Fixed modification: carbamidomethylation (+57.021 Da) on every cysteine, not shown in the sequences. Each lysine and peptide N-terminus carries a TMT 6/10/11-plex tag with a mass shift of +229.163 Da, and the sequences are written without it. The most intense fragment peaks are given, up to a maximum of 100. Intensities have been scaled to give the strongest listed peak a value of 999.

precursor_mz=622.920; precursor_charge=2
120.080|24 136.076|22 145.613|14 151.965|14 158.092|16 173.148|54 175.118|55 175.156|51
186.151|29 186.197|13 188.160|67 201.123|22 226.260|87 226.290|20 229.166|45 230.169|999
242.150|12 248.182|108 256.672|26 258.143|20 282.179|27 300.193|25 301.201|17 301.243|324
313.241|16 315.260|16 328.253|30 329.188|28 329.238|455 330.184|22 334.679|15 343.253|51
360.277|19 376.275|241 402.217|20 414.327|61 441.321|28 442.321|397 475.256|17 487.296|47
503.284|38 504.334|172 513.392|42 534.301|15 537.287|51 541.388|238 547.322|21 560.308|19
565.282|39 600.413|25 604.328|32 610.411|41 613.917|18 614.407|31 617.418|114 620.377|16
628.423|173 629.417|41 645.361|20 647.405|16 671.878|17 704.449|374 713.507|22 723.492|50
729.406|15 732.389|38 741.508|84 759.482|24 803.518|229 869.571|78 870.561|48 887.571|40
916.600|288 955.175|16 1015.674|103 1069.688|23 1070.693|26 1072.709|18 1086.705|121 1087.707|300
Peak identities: y1 = 376.275, y2 = 504.334, y3 = 617.418, y4 = 704.449, y5 = 803.518, y6 = 916.600, b1 = 329.238, b2 = 442.321, b3 = 541.388, b4 = 628.423, b5 = 741.508, b6 = 869.571, b4-H2O = 610.411, b5-H2O = 723.492, a1 = 301.243, a2 = 414.327, a3 = 513.392, a5 = 713.507, precursor-H2O^2 = 613.917, precursor-NH3^2 = 614.407, SL internal = 201.123, LQ internal = 242.150, LVS-H2O internal = 282.179, LVS internal = 300.193, cleaved tag = 230.169
Candidates:
* VLVSLQK 0.99
Formula: C52[13C]8H107N11[15N]2O14 | Cleavages seen: 6 of 6 | Protein match: Ribosome quality control complex subunit NEMF (NEMF, O60524) | Position in protein: 225-231 | Neutral mass: 1243.825 Da | Residues whose order the peaks leave open: none

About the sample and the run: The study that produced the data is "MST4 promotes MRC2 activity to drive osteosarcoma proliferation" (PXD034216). Source species: Homo sapiens. Proteins were digested with trypsin. Precursors were fragmented using HCD; instrument: Orbitrap Fusion.